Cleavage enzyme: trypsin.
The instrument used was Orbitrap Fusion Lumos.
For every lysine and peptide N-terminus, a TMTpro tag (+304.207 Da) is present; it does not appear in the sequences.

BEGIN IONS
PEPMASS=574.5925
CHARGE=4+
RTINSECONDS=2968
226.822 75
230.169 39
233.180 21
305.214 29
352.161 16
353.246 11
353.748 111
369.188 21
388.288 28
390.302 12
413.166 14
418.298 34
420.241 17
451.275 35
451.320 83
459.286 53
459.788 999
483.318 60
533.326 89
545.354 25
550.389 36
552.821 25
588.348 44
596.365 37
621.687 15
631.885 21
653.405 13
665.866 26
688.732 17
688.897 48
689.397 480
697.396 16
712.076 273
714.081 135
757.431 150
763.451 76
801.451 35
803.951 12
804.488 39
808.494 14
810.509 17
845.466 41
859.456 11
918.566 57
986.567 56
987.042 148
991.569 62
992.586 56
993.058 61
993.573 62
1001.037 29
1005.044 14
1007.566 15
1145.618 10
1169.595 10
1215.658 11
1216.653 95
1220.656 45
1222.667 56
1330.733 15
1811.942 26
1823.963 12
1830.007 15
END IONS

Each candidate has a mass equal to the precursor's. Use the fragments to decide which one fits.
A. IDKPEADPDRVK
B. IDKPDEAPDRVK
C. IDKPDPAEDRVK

Best fit: A

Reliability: 0.99
Identified fragments: whole tag at 305.21, y3++ at 353.75, int. PDR at 369.19, a1 at 390.30, int. PEAD at 413.17, b1 at 418.30, y5-NH3++ at 451.28, y1 at 451.32, y5++ at 459.79, b3++ at 483.32, b2 at 533.33, y2 at 550.39, y7++ at 552.82, y10+++ at 588.35, b5++ at 596.37, b6++ at 631.89, y9++ at 665.87, b7++ at 689.40, y4-NH3 at 804.49, y5 at 918.57, y8-H2O at 1215.66, y8-NH3 at 1216.65, y9 at 1330.73